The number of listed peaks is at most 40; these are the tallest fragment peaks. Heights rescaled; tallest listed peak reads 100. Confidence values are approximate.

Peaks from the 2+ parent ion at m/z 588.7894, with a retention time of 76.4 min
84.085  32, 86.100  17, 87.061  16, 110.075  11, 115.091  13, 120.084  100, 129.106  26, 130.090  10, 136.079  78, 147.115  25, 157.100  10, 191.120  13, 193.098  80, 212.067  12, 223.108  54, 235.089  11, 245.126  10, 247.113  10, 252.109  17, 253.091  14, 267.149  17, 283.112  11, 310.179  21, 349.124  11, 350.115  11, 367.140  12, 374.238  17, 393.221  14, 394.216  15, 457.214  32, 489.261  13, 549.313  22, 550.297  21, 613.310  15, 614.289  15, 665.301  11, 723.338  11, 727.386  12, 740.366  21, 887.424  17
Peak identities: immonium F = 120.084, y1 = 147.115, y3 = 374.238, y4 = 489.261, y6-NH3 = 723.338, y6 = 740.366, y7 = 887.424
Peptide matches:
* AAFFNHDNLK (firm, 99%)
Modifications: none | Molecular formula: C54H77N15O15 | Error: -6.9 ppm | Bond coverage: 5 of 9 | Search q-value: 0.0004 | From protein: Coproporphyrinogen-III oxidase (AA973_03290, A0A1A9H8G7) | Protein positions: 39-48

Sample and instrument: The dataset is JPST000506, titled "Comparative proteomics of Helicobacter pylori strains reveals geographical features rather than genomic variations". Recorded for this sample: organism: Helicobacter pylori. The protease here was trypsin.